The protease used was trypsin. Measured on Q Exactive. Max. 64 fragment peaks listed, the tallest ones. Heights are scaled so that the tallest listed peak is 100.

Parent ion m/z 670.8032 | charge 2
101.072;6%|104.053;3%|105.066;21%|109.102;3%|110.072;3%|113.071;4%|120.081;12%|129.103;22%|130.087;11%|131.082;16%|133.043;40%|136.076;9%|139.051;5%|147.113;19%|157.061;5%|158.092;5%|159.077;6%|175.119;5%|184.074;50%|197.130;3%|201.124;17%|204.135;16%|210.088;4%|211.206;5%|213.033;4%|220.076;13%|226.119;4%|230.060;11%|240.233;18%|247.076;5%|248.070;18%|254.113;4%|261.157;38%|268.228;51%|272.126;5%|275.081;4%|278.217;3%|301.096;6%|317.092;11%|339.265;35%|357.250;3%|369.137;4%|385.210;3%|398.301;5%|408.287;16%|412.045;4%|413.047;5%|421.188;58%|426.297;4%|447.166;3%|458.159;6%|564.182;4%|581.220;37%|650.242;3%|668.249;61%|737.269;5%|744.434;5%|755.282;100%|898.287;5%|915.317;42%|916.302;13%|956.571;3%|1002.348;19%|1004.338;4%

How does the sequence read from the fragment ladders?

With a charge of 2+, the precursor at m/z 670.8032 amounts to 1339.592 Da as a neutral molecule.

Reading from the C-terminal end, the y series starts at water plus a proton (19.018):
y1 147.113: +128.095 = K
y2 204.135: +57.022 = G
y3 261.157: +57.022 = G
y4 421.188: +160.031 = C(+57.02)
y5 581.220: +160.032 = C(+57.02)
y6 668.249: +87.029 = S
y7 755.282: +87.033 = S
y8 915.317: +160.035 = C(+57.02)
y9 1002.348: +87.031 = S
Difference between MH+ and the last y ion: 338.25 = unidentified residues

Starting from a proton (1.007), the b series reads from the N-terminus:
b1 268.228: +267.221 = G with the terminal +210.20
b2 339.265: +71.037 = A
b3 426.297: +87.032 = S

The matched sequence, (myr)-GASC(cam)SSC(cam)C(cam)GGK, has a theoretical mass of 1339.593 Da.

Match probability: 0.90
Assigned peaks:
147.113 → y1+
204.135 → y2+
261.157 → y3+
421.188 → y4+
581.220 → y5+
668.249 → y6+
755.282 → y7+
915.317 → y8+
458.159 → y8++
1002.348 → y9+
268.228 → b1+
339.265 → b2+
426.297 → b3+
129.103 → y1-H2O+
130.087 → y1-NH3+
650.242 → y6-H2O+
737.269 → y7-H2O+
369.137 → y7-H2O++
898.287 → y8-NH3+
408.287 → b3-H2O+
240.233 → a1+
398.301 → a3+
131.082 → AS-CO internal
159.077 → AS internal
220.076 → SC(cam)-CO internal
230.060 → SC(cam)-H2O internal
248.070 → SC(cam) internal
275.081 → C(cam)GG internal
133.043 → immonium C(cam)